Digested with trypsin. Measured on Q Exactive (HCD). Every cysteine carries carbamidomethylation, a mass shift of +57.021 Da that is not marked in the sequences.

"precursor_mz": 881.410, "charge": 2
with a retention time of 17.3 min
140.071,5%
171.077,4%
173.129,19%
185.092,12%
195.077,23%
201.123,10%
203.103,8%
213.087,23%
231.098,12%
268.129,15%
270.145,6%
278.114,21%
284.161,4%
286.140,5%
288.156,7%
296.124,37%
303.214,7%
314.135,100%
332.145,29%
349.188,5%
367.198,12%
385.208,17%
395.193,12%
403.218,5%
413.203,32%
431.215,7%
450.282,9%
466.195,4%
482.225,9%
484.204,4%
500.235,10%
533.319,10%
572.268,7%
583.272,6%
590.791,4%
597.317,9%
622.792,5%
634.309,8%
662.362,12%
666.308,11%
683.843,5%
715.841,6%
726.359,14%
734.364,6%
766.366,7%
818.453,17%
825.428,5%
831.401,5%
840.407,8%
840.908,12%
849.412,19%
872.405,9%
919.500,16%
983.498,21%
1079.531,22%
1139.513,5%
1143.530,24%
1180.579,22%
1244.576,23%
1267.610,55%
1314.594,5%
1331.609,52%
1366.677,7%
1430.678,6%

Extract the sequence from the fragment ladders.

With m/z 881.410 and charge 2+, the precursor has a neutral mass of 1760.805 Da.

The y series goes from the C-terminus, and its starting value is water plus a proton (19.018):
y2 303.214: +284.196 = a gap that may be K + R (this step gives no order)
y3 450.282: +147.068 = F
y4 597.317: +147.035 = M(+15.99)
y5 726.359: +129.042 = E
y6 825.428: +99.069 = V
y8 983.498: +158.070 = a gap that may be A + S, or G + T (this step gives no order)
y9 1143.530: +160.032 = C(+57.02)
y10 1244.576: +101.046 = T
y11 1331.609: +87.033 = S
y12 1430.678: +99.069 = V
How far from the last y ion to MH+? 331.13 = an unresolved gap

Here is the b series, read from the N-terminus and starting from a proton (1.007):
b2 231.098: +230.091 = a gap that may be E + T, or M + V (this step gives no order)
b3 332.145: +101.047 = T
b4 431.215: +99.070 = V

Sequence with mass gaps: [230.091 Da]TVSTC[158.070 Da]VEM[+15.9949]F[284.196 Da].

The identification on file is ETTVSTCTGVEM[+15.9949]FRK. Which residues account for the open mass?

230.091 Da is ET, whose residues add up to 230.090.
158.070 Da is TG, whose residues add up to 158.069.
284.196 Da is RK, whose residues add up to 284.196.
The whole peptide comes to 1760.807 Da, against 1760.805 measured.

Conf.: near certain
Identified fragments: 173.129 -> int TV-CO, 201.123 -> int TV, 203.103 -> a2, 213.087 -> b2-H2O, 231.098 -> b2, 268.129 -> int GVE-H2O, 270.145 -> int TVS-H2O, 286.140 -> int GVE, 288.156 -> int TVS, 303.214 -> y2, 314.135 -> b3-H2O, 332.145 -> b3, 403.218 -> a4, 413.203 -> b4-H2O, 431.215 -> b4, 450.282 -> y3, 500.235 -> b5-H2O, 533.319 -> y4-CH4SO, 572.268 -> y9^2+, 590.791 -> y10-CH4SO^2+, 597.317 -> y4, 622.792 -> y10^2+, 634.309 -> y11-CH4SO^2+, 662.362 -> y5-CH4SO, 666.308 -> y11^2+, 683.843 -> y12-CH4SO^2+, 715.841 -> y12^2+, 726.359 -> y5, 734.364 -> y13-CH4SO^2+, 766.366 -> y13^2+, 818.453 -> y7-CH4SO, 825.428 -> y6, 849.412 -> prec-CH4SO^2+, 872.405 -> prec-H2O^2+, 919.500 -> y8-CH4SO, 983.498 -> y8, 1079.531 -> y9-CH4SO, 1143.530 -> y9, 1180.579 -> y10-CH4SO, 1244.576 -> y10, 1267.610 -> y11-CH4SO, 1331.609 -> y11, 1366.677 -> y12-CH4SO, 1430.678 -> y12